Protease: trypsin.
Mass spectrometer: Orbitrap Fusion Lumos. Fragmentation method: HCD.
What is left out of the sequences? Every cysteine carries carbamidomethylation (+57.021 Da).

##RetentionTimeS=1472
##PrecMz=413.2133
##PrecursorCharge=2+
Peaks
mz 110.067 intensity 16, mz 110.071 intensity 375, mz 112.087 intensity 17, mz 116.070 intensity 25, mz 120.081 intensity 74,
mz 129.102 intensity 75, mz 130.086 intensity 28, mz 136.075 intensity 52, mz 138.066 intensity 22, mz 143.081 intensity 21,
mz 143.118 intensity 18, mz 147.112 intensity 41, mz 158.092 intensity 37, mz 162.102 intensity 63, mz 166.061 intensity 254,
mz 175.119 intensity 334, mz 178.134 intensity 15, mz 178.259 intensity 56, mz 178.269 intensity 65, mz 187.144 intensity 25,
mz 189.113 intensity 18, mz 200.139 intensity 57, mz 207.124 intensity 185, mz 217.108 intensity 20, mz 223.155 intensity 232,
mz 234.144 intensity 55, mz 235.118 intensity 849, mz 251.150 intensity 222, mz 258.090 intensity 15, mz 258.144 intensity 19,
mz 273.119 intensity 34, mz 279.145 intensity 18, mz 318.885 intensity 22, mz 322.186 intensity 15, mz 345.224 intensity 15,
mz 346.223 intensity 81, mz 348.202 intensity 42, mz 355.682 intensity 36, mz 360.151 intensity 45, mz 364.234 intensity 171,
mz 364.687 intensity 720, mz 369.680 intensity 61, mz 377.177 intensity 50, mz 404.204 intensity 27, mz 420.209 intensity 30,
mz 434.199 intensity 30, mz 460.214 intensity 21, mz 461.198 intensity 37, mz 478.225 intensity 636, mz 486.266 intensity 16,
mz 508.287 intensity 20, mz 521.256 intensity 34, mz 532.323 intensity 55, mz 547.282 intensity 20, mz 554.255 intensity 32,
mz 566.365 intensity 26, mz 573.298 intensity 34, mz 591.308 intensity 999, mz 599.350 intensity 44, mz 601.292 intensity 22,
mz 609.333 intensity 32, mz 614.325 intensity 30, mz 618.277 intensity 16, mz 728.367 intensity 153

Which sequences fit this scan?
1) PHITSDR - almost certain, 99%

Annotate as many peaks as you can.
y_1	175.119
y_3	377.177
y_4	478.225
y_5	591.308
y_6	728.367
y_6^2	364.687
b_2	235.118
b_3	348.202
y_1-NH3	158.092
y_2-NH3	273.119
y_3-NH3	360.151
y_4-H2O	460.214
y_4-NH3	461.198
y_5-H2O	573.298
y_6-H2O^2	355.682
b_2-H2O	217.108
a_2	207.124
prec-H2O^2	404.204
int HI-CO	223.155
int HI	251.150
imm. H	110.071
imm. R-NH3	112.087